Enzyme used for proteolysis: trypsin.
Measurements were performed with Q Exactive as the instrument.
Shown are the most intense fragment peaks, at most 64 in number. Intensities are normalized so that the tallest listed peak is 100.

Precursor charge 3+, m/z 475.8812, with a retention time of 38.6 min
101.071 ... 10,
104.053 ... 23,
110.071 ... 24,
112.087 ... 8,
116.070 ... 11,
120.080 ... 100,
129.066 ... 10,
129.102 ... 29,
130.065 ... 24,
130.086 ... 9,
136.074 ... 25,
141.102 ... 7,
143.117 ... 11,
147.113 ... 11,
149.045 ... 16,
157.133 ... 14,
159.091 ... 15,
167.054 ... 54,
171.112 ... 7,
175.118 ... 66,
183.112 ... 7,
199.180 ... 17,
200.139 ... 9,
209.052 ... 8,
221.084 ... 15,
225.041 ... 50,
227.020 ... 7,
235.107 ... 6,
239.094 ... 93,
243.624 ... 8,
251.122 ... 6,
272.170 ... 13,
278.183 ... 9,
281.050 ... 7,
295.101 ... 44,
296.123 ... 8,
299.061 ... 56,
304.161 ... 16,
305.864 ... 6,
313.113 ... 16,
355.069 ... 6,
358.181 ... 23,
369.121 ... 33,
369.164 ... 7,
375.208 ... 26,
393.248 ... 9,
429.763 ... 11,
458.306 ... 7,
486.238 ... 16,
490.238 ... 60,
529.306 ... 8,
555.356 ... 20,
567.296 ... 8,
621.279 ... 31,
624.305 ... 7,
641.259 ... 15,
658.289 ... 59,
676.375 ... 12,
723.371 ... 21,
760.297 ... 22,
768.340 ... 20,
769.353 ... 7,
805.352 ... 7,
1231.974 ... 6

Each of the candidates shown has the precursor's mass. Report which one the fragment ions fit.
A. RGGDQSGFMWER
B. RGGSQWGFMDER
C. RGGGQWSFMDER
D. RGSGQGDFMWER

Which one? D, RGSGQGDFMWER.

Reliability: near certain
Labelled peaks: Imm-Q 101.071, Imm-M 104.053, Imm-R-NH3 112.087, Imm-F 120.080, Imm-W 159.091, y1 175.118, b5-NH3^2 235.107, b5^2 243.624, y2 304.161, b4 358.181, b5 486.238, y3 490.238, y4 621.279, b7-NH3 641.259, b7 658.289, y5 768.340, b8 805.352